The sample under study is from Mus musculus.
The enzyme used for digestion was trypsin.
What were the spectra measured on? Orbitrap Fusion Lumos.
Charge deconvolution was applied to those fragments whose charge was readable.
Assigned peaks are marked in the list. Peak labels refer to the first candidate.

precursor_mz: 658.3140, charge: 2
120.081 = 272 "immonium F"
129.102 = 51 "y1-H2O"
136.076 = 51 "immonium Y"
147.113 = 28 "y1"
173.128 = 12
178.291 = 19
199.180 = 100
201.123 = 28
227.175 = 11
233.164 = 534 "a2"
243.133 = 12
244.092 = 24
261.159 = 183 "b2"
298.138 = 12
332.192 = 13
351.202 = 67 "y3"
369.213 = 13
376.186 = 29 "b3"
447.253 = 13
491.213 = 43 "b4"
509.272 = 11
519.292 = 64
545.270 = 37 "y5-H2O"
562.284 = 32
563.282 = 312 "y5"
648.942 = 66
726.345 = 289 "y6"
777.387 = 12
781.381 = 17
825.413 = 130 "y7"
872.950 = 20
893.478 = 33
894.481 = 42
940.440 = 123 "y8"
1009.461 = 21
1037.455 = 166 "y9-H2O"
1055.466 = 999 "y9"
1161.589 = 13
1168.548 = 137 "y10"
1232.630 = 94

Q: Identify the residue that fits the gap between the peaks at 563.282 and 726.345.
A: That is a gap of 163.063, so it matches tyrosine (Y) (residue mass 163.063).

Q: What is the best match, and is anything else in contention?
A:
#1 FLS[Formyl]DVYPDGFK (high)